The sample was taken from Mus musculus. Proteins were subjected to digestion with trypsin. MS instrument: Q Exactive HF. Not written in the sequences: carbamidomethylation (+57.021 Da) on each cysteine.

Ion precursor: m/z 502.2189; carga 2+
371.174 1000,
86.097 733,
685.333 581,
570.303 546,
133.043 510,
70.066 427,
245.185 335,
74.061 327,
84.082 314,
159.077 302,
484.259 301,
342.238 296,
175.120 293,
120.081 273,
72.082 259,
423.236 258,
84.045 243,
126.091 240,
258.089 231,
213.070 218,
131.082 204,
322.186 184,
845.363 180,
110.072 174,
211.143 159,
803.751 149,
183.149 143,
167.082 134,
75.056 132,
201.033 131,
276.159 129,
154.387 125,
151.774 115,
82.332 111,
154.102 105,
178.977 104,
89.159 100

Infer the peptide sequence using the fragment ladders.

Precursor at m/z 502.2189 and 2+, hence neutral mass 1002.423 Da.

y series from the C-terminal end, starting value H2O + H+ (19.018):
y1 175.120: +156.102 = R
y2 322.186: +147.066 = F
y3 423.236: +101.050 = T
y4 570.303: +147.067 = F
y5 685.333: +115.030 = D
y6 845.363: +160.030 = C(+57.02)
Remaining mass between the last y ion and MH+: 158.07 = possibly A + S, or G + T (order not shown)

Combined: [gap 158.07]CDFTFR. These steps give only the mass of each gap.

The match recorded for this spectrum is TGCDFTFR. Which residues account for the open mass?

Gap 158.07 -> TG (158.069)
The whole peptide comes to 1002.423 Da, against 1002.423 measured.

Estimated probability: 99%
Peak identities:
- 74.061: a1
- 120.081: imm. F
- 131.082: a2
- 133.043: imm. C(cam)
- 159.077: b2
- 175.120: y1
- 322.186: y2
- 423.236: y3
- 570.303: y4
- 685.333: y5
- 845.363: y6